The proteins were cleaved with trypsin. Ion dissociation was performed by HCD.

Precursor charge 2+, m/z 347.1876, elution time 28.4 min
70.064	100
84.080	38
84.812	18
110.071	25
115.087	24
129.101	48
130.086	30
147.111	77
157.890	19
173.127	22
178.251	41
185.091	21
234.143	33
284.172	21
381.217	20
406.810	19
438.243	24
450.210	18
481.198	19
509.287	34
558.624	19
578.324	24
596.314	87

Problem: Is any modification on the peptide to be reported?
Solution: Nope.

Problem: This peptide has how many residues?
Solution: Peptide length = 7 residues.

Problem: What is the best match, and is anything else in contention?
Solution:
- PSAGPHK | confident

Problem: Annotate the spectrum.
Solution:
ion	m/z
immonium P	70.064
immonium K-NH3	84.080
immonium H	110.071
y1-H2O	129.101
y1-NH3	130.086
y1	147.111
b2	185.091
y2	284.172
y3	381.217
y4	438.243
y5	509.287
y6	596.314

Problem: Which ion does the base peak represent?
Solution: You are looking at immonium P at m/z 70.064, which corresponds to the immonium ion of proline.

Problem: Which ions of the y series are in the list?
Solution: y1, y2, y3, y4, y5 and y6.

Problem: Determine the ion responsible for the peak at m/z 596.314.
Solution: At m/z 596.314: y6, corresponding to the last 6 residues (SAGPHK), charge 1+.